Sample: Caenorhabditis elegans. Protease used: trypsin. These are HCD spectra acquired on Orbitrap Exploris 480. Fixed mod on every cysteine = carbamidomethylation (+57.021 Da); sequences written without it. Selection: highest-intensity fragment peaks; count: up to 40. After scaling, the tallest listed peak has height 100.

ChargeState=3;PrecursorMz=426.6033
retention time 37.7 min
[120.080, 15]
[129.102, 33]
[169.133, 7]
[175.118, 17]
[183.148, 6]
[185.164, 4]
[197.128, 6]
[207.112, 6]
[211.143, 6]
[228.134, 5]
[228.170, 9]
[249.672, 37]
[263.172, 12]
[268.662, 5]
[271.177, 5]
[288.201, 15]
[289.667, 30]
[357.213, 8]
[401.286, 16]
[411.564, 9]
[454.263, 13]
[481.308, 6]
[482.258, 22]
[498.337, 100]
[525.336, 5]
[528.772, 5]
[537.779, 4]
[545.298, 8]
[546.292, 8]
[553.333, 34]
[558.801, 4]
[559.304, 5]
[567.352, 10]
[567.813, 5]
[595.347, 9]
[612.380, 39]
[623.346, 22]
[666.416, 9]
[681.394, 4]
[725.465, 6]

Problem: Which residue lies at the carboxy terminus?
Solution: Arginine [R].

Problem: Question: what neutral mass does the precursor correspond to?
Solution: The neutral mass is 1276.788 Da, from (m/z − 1.00728) × 3.

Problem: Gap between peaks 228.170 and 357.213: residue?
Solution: Measured gap 129.043 versus residue mass 129.043: a match to glutamate (E).

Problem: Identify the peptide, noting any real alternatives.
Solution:
  VKEPVINPLIR [near certain]

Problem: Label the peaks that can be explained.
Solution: internal-PV-CO at 169.133, y1 at 175.118, internal-PV at 197.128, b2-NH3 at 211.143, internal-IN at 228.134, b2 at 228.170, y4^2 at 249.672, y2-NH3 at 271.177, y2 at 288.201, b3 at 357.213, y3 at 401.286, b4 at 454.263, y4-NH3 at 481.308, y4 at 498.337, a5 at 525.336, b5 at 553.333, y5 at 612.380, b6 at 666.416, y6 at 725.465